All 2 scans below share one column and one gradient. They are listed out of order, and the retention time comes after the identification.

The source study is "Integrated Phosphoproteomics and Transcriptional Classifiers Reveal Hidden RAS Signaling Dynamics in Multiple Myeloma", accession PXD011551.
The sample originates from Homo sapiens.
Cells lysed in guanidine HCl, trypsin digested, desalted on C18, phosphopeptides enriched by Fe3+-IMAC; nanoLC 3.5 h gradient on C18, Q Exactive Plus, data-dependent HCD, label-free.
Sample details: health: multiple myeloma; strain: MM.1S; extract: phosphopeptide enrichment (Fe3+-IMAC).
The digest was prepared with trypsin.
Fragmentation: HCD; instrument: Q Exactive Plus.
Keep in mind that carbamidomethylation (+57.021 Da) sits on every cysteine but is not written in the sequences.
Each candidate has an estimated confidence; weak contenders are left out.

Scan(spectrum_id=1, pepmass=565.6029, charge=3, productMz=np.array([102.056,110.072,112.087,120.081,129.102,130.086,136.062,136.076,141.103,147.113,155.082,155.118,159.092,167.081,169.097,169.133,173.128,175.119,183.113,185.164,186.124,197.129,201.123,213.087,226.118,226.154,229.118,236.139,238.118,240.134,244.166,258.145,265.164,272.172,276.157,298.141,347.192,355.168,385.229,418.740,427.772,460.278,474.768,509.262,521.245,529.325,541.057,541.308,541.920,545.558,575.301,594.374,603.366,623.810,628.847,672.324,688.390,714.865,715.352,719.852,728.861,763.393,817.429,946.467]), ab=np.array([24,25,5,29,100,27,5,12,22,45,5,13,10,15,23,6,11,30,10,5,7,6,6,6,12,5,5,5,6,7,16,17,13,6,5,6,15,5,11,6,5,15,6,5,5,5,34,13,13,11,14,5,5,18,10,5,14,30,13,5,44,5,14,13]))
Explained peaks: 147.113 [y1], 276.157 [y2], 347.192 [y3], 460.278 [y4], 575.301 [y5], 688.390 [y6], 817.429 [y7], 946.467 [y8], 623.810 [y11^2], 541.920 [y14^3], 169.097 [b2], 129.102 [y1-18], 130.086 [y1-17], 258.145 [y2-18], 714.865 [y13-98^2], 763.393 [y14-98^2], 238.118 [b3-98], 141.103 [a2], 102.056 [immonium E]
Assignment: APS[Phospho]IDGKEELDLAEK, confident, 99%
Eluted at 152.1 min

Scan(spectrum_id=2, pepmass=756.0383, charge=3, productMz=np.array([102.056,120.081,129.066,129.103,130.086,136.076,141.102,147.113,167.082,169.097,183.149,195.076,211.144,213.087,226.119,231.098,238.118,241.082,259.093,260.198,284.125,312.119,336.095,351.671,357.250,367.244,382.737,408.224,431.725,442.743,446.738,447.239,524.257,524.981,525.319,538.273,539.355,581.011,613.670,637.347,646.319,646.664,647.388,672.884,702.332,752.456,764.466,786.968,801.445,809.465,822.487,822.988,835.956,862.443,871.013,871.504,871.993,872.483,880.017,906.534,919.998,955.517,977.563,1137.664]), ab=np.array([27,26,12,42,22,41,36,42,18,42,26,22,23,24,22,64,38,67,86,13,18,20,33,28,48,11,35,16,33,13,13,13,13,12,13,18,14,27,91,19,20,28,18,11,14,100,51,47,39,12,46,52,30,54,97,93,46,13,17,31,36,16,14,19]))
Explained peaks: 147.113 [y1], 260.198 [y2], 357.250 [y3], 862.443 [y7], 431.725 [y7^2], 801.445 [y13^2], 259.093 [b2], 129.103 [y1-18], 130.086 [y1-17], 539.355 [y5-98], 764.466 [y7-98], 382.737 [y7-98^2], 1137.664 [y10-98], 647.388 [y11-98^2], 752.456 [y13-98^2], 835.956 [y14-98^2], 919.998 [y16-98^2], 955.517 [y17-98^2], 241.082 [b2-18], 312.119 [b3-18], 102.056 [a1], 231.098 [a2], 141.102 [int AP-28], 169.097 [int AP], 183.149 [int PL-28], 211.144 [int PL], 226.119 [int PQ], 336.095 [int PAS[Phospho]], 367.244 [int PLR], 702.332 [int PAS[Phospho]PLR], 136.076 [immonium Y]
Assignment: EEAPAS[Phospho]PLRPLYPQIS[Phospho]PLK, confident, 99%
Eluted at 199.4 min